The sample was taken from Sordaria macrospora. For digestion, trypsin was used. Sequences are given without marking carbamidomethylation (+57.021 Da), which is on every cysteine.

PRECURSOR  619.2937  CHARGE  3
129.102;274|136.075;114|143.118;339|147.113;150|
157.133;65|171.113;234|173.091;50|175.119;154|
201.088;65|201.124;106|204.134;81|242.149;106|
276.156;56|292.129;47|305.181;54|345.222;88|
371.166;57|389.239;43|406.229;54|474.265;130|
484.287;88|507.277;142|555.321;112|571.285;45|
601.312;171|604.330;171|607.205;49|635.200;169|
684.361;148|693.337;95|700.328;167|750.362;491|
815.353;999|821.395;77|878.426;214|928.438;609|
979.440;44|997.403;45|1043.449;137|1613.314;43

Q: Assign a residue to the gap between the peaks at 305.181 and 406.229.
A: A difference of 101.048 is observed; it matches threonine (T), residue mass 101.048.

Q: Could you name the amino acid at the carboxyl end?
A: Lysine, written K.

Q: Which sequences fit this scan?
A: GIAYQQDTTGAGGETTTGK (99%)

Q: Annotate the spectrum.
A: 129.102 (y1-H2O) | 136.075 (imm. Y) | 143.118 (a2) | 147.113 (y1) | 171.113 (b2) | 204.134 (y2) | 242.149 (b3) | 305.181 (y3) | 406.229 (y4) | 507.277 (y5) | 693.337 (y7) | 750.362 (y8) | 821.395 (y9) | 878.426 (y10) | 928.438 (prec^2)

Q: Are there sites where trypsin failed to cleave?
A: Zero missed sites.

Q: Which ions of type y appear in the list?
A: y1, y2, y3, y4, y5, y7, y8, y9 and y10.

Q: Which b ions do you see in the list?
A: b2 and b3.